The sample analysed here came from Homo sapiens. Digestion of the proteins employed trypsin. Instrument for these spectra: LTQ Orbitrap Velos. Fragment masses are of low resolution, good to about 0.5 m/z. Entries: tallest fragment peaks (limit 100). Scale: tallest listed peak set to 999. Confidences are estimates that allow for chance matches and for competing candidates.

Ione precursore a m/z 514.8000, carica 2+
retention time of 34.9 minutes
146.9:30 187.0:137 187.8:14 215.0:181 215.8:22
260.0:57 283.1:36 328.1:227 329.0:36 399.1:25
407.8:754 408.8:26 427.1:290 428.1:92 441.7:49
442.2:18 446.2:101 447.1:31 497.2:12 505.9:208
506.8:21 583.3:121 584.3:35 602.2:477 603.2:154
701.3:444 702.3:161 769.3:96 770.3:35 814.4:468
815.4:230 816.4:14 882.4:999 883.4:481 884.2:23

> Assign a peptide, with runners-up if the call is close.
DVLVRWLQ (99%)

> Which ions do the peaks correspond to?
y1: 146.9
y2: 260.0
y3: 446.2
y4: 602.2
y5: 701.3
y6: 814.4
y6++: 407.8
b2: 215.0
b3: 328.1
b4: 427.1
b5: 583.3
b6: 769.3
b7: 882.4
b7++: 441.7
a2: 187.0
a4: 399.1
prec-H2O++: 505.9
b4 isotope: 428.1
y3 isotope: 447.1
y4 isotope: 603.2
y5 isotope: 702.3
b6 isotope: 770.3
y6 isotope: 815.4
b7 isotope: 883.4

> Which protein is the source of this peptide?
Immunoglobulin alpha-2 heavy chain (P0DOX2), residues 361 to 368; number of other genes with the same peptide: 2.